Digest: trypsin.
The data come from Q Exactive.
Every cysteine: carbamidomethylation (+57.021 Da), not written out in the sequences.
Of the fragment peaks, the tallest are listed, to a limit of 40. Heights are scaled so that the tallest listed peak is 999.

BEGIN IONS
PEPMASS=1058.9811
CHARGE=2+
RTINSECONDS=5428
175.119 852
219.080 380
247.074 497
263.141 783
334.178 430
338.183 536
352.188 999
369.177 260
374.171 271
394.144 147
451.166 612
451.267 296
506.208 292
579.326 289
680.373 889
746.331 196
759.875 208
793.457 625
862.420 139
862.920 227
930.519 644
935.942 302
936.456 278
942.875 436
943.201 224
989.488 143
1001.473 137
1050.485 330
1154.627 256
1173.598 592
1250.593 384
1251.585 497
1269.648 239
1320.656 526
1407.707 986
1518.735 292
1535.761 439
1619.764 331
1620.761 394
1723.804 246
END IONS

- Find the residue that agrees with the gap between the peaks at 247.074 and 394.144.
  That is a gap of 147.070, so it matches phenylalanine (F) (residue mass 147.068).

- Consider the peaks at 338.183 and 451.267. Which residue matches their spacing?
  The gap is 113.084, which matches leucine or isoleucine (L/I), residue mass 113.084.

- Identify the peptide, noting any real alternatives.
  DMFGMQSFDQHLTQLYR
Assignment confidence: confident, 99%
Close rivals: none close

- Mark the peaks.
  175.119 [y1], 338.183 [y2], 451.267 [y3], 579.326 [y4], 680.373 [y5], 793.457 [y6], 930.519 [y7], 1173.598 [y9], 1320.656 [y10], 1407.707 [y11], 1535.761 [y12], 1723.804 [y14], 862.420 [y14++], 935.942 [y15++], 1001.473 [y16++], 247.074 [b2], 394.144 [b3], 451.166 [b4], 1518.735 [y12-NH3], 759.875 [y12-NH3++], 219.080 [a2], 1050.485 [prec-NH3++], 862.920 [y14++ isotope]

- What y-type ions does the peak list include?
  y1, y2, y3, y4, y5, y6, y7, y9, y10, y11, y12, y14, y15 and y16.

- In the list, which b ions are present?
  b2, b3 and b4.

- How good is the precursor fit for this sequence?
  Calc. m/z 1058.9826, error -1.4 ppm.